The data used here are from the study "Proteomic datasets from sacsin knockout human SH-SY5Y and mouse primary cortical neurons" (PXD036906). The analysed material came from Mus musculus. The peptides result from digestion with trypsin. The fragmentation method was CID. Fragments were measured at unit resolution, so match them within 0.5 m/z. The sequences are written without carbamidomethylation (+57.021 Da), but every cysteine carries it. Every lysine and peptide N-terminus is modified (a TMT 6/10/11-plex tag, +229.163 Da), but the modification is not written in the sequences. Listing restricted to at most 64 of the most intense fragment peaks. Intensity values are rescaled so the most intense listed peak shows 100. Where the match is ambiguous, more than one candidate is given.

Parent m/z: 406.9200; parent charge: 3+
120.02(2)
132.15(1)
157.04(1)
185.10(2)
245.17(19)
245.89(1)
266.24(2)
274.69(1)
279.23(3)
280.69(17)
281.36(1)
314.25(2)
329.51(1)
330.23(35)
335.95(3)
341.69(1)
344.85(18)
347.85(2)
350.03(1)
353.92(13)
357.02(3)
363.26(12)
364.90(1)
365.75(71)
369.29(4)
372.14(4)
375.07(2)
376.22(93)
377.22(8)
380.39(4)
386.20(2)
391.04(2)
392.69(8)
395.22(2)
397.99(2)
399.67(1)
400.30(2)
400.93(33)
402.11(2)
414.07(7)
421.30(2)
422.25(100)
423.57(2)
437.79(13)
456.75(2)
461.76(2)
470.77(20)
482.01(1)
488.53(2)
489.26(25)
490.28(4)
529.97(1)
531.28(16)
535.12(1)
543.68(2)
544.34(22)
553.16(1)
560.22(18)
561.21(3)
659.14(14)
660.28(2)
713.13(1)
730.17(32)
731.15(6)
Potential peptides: {"ETAQALK": "55%", "DSVQALK": "20%"}
Peak labels, taking the likeliest candidate:
120.02(2) unassigned
132.15(1) unassigned
157.04(1) unassigned
185.10(2) unassigned
245.17(19) y2^2
245.89(1) unassigned
266.24(2) unassigned
274.69(1) unassigned
279.23(3) unassigned
280.69(17) y3^2
281.36(1) unassigned
314.25(2) unassigned
329.51(1) unassigned
330.23(35) b4^2
335.95(3) unassigned
341.69(1) unassigned
344.85(18) y4^2
347.85(2) unassigned
350.03(1) unassigned
353.92(13) unassigned
357.02(3) unassigned
363.26(12) unassigned
364.90(1) unassigned
365.75(71) b5^2
369.29(4) unassigned
372.14(4) unassigned
375.07(2) unassigned
376.22(93) y1
377.22(8) y1 isotope
380.39(4) y5^2
386.20(2) unassigned
391.04(2) unassigned
392.69(8) unassigned
395.22(2) unassigned
397.99(2) unassigned
399.67(1) unassigned
400.30(2) unassigned
400.93(33) precursor-H2O^3
402.11(2) unassigned
414.07(7) unassigned
421.30(2) unassigned
422.25(100) b6^2
423.57(2) unassigned
437.79(13) unassigned
456.75(2) unassigned
461.76(2) unassigned
470.77(20) unassigned
482.01(1) unassigned
488.53(2) unassigned
489.26(25) y2
490.28(4) y2 isotope
529.97(1) unassigned
531.28(16) b3
535.12(1) unassigned
543.68(2) unassigned
544.34(22) unassigned
553.16(1) unassigned
560.22(18) y3
561.21(3) y3 isotope
659.14(14) b4
660.28(2) b4 isotope
713.13(1) unassigned
730.17(32) b5
731.15(6) b5 isotope